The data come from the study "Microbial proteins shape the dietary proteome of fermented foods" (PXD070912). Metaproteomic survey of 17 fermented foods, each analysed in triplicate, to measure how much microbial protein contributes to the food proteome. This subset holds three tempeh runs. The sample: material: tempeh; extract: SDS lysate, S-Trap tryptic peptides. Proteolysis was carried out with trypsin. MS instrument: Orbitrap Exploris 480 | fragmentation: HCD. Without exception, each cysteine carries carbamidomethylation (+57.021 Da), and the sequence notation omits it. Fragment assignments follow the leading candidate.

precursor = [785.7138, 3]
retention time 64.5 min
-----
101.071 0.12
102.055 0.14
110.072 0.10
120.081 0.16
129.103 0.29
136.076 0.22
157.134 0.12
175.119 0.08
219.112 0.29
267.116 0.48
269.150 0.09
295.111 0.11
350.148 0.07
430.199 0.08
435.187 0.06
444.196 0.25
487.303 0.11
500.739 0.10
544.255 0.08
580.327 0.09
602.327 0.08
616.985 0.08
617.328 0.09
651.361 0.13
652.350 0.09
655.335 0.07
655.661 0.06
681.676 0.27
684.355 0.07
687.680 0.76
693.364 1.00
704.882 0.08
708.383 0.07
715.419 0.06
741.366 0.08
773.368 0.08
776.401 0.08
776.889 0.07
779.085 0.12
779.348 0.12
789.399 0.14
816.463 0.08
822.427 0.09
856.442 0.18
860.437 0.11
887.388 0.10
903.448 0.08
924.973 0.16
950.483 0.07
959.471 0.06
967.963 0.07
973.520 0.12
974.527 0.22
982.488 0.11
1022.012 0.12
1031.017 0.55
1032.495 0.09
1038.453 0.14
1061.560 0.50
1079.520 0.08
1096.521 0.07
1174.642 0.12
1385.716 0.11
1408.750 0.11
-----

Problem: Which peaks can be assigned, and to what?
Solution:
175.119	y1
487.303	y4
602.327	y5
715.419	y6
816.463	y7
974.527	y9
1061.560	y10
1174.642	y11
1408.750	y13
704.882	y13++
856.442	y16++
924.973	y17++
982.488	y18++
1031.017	y19++
687.680	y19+++
1096.521	y20++
295.111	b2
1022.012	y19-H2O++
267.116	a2
350.148	int(PN[Deamidated]H)
101.071	immonium Q
110.072	immonium H
136.076	immonium Y

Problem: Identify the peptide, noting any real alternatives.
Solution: YMPN[Deamidated]HAMTPHISGTTIDAQLR (confidence 99%)